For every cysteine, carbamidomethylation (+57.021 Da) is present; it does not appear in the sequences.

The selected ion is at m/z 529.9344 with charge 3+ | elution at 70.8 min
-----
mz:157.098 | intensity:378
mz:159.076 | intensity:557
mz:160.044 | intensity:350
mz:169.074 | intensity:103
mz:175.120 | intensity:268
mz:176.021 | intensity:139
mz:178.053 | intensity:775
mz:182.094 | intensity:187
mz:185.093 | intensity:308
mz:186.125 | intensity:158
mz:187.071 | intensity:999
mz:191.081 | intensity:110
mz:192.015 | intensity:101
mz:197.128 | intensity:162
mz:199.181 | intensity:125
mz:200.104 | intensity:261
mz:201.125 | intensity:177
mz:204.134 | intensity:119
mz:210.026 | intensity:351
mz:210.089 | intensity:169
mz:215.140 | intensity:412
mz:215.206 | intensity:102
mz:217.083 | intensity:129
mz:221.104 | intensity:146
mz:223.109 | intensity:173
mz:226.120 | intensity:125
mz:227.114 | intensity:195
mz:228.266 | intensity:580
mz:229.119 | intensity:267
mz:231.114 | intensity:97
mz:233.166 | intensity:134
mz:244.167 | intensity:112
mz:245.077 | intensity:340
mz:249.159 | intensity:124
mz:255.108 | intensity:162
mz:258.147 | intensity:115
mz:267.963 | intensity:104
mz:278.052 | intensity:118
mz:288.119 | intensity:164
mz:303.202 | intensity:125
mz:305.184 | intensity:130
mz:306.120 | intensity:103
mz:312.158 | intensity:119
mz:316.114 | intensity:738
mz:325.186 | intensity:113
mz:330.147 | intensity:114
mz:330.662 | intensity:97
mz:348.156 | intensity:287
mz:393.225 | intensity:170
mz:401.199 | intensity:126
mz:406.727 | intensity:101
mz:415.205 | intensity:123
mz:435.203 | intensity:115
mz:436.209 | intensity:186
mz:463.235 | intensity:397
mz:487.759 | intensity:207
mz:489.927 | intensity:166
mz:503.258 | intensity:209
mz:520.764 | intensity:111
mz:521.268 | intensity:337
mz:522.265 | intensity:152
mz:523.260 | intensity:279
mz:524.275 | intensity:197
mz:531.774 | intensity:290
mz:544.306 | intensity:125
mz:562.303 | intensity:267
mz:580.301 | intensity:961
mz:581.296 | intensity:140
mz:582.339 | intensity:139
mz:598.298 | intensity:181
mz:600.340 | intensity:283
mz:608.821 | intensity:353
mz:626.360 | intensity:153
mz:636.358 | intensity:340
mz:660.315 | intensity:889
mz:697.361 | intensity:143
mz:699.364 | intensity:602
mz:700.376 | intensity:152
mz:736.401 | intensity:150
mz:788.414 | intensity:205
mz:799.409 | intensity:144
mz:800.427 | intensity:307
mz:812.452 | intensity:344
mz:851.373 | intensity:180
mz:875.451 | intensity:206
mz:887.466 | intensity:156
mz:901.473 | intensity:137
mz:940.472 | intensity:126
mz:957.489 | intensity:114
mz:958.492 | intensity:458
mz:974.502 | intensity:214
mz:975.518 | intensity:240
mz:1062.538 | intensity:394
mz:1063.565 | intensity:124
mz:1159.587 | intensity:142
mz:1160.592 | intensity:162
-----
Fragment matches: 187.07 (b2); 580.30 (y10^2); 316.11 (b3); 699.36 (y6); 159.08 (a2); 958.49 (y8-NH3); 463.24 (y4); 1062.54 (y9); 812.45 (y7); 531.77 (y9^2); 348.16 (PSY internal); 523.26 (y9-NH3^2); 562.30 (y5); 975.52 (y8); 598.30 (PSYIH internal); 288.12 (a3); 1160.59 (y10 13C); 1159.59 (y10); 303.20 (y3); 330.15 (PSY-H2O internal); 406.73 (y7^2)
Matches:
1. ADEIPSYIHVCGVK | 99%
Mods: only the fixed ones
Molecular formula: C70H110N18O22S
Calculated mass: 1586.7763 Da
Precursor error: +3.2 ppm
Share of listed intensity explained: 34%
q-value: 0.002
Observed mass: 1586.781 Da
Specificity: one end was not made by the enzyme
Order not shown by the fragments: A1-D2, G12-K14

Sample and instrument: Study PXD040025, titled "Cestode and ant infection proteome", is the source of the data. In terms of species, the sample is from Temnothorax nylanderi. The proteins underwent trypsin digestion. Setup: Q Exactive HF, HCD.